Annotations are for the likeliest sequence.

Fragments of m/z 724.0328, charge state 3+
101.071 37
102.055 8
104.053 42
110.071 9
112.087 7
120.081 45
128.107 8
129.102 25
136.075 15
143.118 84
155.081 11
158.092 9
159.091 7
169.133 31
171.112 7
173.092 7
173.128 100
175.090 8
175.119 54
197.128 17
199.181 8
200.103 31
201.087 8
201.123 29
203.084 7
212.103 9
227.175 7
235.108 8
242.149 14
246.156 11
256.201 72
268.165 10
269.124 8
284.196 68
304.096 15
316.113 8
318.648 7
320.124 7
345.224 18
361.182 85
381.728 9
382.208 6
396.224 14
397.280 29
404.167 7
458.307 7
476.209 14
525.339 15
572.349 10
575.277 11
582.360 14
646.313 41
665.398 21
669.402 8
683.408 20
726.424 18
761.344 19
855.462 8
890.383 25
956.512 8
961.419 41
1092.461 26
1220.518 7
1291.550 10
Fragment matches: 361.182 y3; 143.118 a1; 256.201 a2; 284.196 b2; 175.119 y1; 104.053 immonium M; 961.419 y9; 646.313 y6; 101.071 immonium Q; 169.133 internal PV-CO; 200.103 internal AQ; 397.280 b3; 1092.461 y10; 890.383 y8; 665.398 b6-H2O; 683.408 b6; 761.344 y7; 197.128 internal PV; 525.339 b4; 582.360 b5; 476.209 y4; 242.149 internal LQ; 396.224 internal PVAQ; 575.277 y5; 1291.550 y12; 268.165 internal PVA; 158.092 y1-NH3; 175.090 internal MA-CO; 201.087 internal AE; 199.181 internal LL-CO; 316.113 internal AED; 102.055 immonium E; 112.087 immonium R-NH3; 227.175 internal LL; 173.092 internal AE-CO; 1220.518 y11; 203.084 internal MA; 171.112 b1
Candidate peptides:
#1 [+57.0215]-ILLQGTPVAQMAEDAVDGER: 90%
Modified residues: carbamidomethylation on the N-terminus
Calculated monoisotopic mass: 2169.0736 Da
Precursor mass error: +1.4 ppm
Bond coverage: 17 of 19
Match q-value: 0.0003
From protein: Complement C3 (C3, P01026)
Protein positions: 980-999
Precursor neutral mass: 2169.077 Da
Residues the ladder does not order: P7-V8, G18-E19

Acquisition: Material from Rattus norvegicus was analysed. The sample: method: nanoLC-MS/MS, data-dependent acquisition, label-free. The peptides come from proteins digested with trypsin.